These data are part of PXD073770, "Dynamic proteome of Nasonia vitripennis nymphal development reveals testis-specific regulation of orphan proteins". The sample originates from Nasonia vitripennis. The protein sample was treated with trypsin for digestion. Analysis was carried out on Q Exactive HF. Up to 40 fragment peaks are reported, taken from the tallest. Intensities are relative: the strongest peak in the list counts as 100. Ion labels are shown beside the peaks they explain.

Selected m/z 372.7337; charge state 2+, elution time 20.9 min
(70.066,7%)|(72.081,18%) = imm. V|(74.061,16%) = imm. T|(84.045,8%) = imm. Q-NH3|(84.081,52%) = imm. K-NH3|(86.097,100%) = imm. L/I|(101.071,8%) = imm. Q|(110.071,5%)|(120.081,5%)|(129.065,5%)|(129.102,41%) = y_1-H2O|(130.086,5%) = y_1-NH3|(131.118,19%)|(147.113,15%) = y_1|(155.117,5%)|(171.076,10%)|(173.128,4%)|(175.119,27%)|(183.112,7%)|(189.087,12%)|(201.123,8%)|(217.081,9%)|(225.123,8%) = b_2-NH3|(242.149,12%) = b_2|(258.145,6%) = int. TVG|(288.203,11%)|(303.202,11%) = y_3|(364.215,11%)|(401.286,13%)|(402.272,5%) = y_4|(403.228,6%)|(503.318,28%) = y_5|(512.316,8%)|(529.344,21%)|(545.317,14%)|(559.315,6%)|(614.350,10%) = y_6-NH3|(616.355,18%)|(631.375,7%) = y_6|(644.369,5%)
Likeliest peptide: LQTVGVK 99%
Mods: none
Share of listed intensity explained: 60%
Cleavages seen: 5 of 6
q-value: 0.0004
Source protein: Agenet-like domain-containing protein (100121281, A0A7M7HC41)
Measured neutral mass: 743.453 Da
Order not shown by the fragments: G5-V6